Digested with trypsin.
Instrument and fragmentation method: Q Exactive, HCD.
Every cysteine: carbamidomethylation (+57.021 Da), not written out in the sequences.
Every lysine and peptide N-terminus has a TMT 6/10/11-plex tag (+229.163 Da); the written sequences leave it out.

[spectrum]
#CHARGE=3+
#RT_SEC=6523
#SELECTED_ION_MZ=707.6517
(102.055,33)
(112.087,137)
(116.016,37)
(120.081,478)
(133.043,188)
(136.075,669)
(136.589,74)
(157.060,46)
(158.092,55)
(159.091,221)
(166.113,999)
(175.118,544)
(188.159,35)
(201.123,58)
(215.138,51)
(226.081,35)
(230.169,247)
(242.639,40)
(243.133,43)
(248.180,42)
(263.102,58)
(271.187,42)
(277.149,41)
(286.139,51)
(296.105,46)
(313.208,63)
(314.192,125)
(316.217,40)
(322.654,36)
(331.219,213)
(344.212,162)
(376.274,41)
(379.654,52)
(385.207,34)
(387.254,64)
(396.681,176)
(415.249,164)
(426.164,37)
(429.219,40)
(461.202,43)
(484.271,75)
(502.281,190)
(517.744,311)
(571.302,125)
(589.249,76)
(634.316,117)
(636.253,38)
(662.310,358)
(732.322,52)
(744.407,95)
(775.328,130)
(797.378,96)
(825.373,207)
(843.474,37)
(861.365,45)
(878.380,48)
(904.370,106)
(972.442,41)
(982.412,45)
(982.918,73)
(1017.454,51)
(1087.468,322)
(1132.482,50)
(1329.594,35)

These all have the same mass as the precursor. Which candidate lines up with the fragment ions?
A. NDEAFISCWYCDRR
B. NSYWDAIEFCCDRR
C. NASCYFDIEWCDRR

Option C: NASCYFDIEWCDRR. Matched b and y fragment ions: 4 for A, 4 for B and 14 for C.

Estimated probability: 99%
Marked peaks:
102.06  imm E
112.09  imm R-NH3
120.08  imm F
133.04  imm C(cam)
136.08  imm Y
158.09  y1-NH3
159.09  imm W
166.11  y2++
175.12  y1
215.14  internal IE-CO
230.17  tag ion
243.13  internal IE
263.10  internal FD
313.21  y2-H2O
314.19  y2-NH3
316.22  a1
331.22  y2
344.21  b1
387.25  a2
396.68  y5++
415.25  b2
426.16  internal YFD
429.22  y3-NH3
461.20  y6++
484.27  b3-H2O
502.28  b3
517.74  y7++
589.25  y4-NH3
634.32  a4
662.31  b4
775.33  y5-NH3
797.38  a5
825.37  b5
904.37  y6-NH3
972.44  b6
1017.45  y7-NH3
1087.47  b7
1132.48  y8-NH3
1329.59  b9